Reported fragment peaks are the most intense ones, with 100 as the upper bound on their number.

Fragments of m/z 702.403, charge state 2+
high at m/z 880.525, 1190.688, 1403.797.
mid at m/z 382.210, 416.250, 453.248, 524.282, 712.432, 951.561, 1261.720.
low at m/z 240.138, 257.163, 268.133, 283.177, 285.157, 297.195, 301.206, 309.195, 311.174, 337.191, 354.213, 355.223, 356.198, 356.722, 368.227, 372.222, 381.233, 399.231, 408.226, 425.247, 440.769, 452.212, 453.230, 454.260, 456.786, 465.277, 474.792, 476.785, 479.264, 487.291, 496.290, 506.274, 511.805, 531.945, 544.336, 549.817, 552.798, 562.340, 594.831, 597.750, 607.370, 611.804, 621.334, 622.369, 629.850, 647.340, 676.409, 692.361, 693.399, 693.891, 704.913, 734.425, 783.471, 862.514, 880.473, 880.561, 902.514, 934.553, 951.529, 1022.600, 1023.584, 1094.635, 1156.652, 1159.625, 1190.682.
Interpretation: AAAPAAAPAPAKPATK - secure
Molecular formula: C63H106N18O18; Calculated monoisotopic mass: 1402.7932 Da; Share of listed intensity explained: 84%; Backbone bonds with an ion: 11 of 15; Taxon: Caulobacter vibrioides; Measured neutral mass: 1402.791 Da
Peak annotations:
mz,ion
1403.797,prec
1190.688,y(13)
880.525,y(9)
524.282,b(7)
951.561,y(10)
1261.720,y(14)
416.250,y(4)
382.210,b(5)
453.248,b(6)
712.432,y(7)
311.174,b(4)
1022.600,y(11)
354.213,a(5)
496.290,a(7)
544.336,y(5)
693.399,prec-H2O 2+
783.471,y(8)
408.226,PAAAP internal
934.553,y(10)-NH3
368.227,APAK internal
862.514,y(9)-H2O
479.264,PAAAPA internal
283.177,a(4)
440.769,y(9) 2+
692.361,b(9)
1156.652,b(14)
506.274,b(7)-H2O
621.334,b(8)
693.891,prec-NH3 2+
425.247,a(6)
399.231,y(4)-NH3
511.805,y(11) 2+
622.369,y(14)-H2O 2+

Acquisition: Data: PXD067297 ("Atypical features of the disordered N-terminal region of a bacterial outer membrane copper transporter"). Origin (species): Caulobacter vibrioides NA1000. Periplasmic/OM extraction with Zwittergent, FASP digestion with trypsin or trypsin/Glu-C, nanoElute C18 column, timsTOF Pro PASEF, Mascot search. Sample conditions: strain: NA1000; medium: PYE. Digested with trypsin. The instrument was timsTOF Pro.